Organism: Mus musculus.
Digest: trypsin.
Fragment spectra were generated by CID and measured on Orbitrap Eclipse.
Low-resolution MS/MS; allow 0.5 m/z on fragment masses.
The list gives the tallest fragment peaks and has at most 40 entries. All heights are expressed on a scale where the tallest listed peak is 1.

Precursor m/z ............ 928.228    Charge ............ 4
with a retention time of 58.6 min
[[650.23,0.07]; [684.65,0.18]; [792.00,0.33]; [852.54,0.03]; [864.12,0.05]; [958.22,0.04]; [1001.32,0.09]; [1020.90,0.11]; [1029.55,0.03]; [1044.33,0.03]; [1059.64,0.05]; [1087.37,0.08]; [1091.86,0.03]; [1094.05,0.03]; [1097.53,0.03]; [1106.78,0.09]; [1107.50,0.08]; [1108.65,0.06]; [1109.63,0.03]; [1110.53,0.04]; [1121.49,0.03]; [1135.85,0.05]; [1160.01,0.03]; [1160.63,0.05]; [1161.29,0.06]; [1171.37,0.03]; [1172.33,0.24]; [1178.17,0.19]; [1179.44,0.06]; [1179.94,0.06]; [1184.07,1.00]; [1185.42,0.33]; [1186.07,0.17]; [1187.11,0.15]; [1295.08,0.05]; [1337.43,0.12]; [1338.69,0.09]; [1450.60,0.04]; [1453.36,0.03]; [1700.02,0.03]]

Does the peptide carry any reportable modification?
Yes, the peptide has a TMTpro tag on the N-terminus, a TMTpro tag on K14, a TMTpro tag on K18 and a TMTpro tag on K22.

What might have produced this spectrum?
[TMTpro]-DDDAETGLTDGEEK[TMTpro]EEPK[TMTpro]EEEK[TMTpro] 99%

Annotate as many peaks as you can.
792.00 → y12+++
1172.33 → b16++
1178.17 → y12-H2O++
684.65 → y6++
1337.43 → b10
1001.32 → b19+++
1087.37 → b21+++
1107.50 → b15++
650.23 → b3
1295.08 → y14++
864.12 → y14+++
1121.49 → b8
1094.05 → y10++
1029.55 → y9++

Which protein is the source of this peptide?
Synaptotagmin-1 (Syt1, P46096), residues 120 to 141.

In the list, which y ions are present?
y6, y9, y10, y12 and y14.

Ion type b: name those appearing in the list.
b3, b8, b10, b15, b16, b19 and b21.